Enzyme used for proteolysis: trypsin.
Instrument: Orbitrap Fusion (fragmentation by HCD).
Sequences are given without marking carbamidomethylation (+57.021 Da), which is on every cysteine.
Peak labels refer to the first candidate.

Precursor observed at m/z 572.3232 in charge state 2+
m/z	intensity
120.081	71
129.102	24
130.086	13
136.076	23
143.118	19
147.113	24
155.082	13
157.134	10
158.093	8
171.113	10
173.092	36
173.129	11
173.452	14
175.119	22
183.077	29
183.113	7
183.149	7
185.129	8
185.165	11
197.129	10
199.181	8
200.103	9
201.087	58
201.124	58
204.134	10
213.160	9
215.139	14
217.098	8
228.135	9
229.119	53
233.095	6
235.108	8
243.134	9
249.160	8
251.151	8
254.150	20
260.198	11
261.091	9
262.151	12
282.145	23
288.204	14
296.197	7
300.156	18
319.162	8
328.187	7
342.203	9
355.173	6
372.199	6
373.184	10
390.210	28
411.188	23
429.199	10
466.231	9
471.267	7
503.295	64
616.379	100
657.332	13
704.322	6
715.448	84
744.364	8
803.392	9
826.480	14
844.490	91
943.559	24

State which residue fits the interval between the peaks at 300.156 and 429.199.
A difference of 129.043 is observed; it matches glutamate (E), residue mass 129.043.

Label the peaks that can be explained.
y1 +R = 175.12 | y2 +S = 262.15 | y3 +Q = 390.21 | y4 +L = 503.30 | y5 +L = 616.38 | y6 +V = 715.45 | y7 +E = 844.49 | y8 +V = 943.56 | b2 +EA = 201.09 | b3 +V = 300.16 | b4 +E = 429.20 | y1-17 = 158.09 | y3-18 = 372.20 | y3-17 = 373.18 | y7-18 = 826.48 | b2-18 = 183.08 | b3-18 = 282.15 | b4-18 = 411.19 | a2 = 173.09 | int. AV-28 = 143.12 | int. AV = 171.11 | int. VL-28 = 185.17 | int. VE-28 = 201.12 | int. VL = 213.16 | int. VE = 229.12 | int. VEV = 328.19 | int. EVL = 342.20

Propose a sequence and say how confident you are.
1. EAVEVLLQSR (prob. 0.99)

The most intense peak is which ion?
m/z 616.379 is due to y5, that is, the last 5 residues (LLQSR), charge 1+.